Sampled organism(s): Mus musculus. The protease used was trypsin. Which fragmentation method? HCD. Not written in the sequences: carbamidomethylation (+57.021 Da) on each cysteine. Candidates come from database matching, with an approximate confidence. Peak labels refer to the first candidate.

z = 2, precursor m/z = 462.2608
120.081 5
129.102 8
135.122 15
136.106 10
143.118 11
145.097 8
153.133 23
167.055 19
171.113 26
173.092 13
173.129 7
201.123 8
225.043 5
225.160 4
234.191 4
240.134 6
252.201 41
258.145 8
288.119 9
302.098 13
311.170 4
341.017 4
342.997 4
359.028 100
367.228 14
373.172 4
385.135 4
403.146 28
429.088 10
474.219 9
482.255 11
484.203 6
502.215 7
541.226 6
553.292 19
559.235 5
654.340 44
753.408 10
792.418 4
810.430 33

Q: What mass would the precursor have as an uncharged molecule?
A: Using (m/z − 1.00728) × 2, the mass is 922.507 Da.

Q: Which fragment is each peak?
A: 153.133 -> y(1) | 252.201 -> y(2) | 367.228 -> y(3) | 482.255 -> y(4) | 553.292 -> y(5) | 654.340 -> y(6) | 753.408 -> y(7) | 810.430 -> y(8) | 171.113 -> b(2) | 135.122 -> y(1)-H2O | 136.106 -> y(1)-NH3 | 234.191 -> y(2)-H2O | 792.418 -> y(8)-H2O | 143.118 -> a(2) | 145.097 -> internal TA-CO | 173.092 -> internal TA | 173.129 -> internal VT-CO | 201.123 -> internal VT | 240.134 -> internal GVT-H2O | 258.145 -> internal GVT | 288.119 -> internal TAD | 302.098 -> internal ADD | 403.146 -> internal TADD

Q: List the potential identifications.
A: LGVTADDVK[+6.0201]
Confidence: almost certain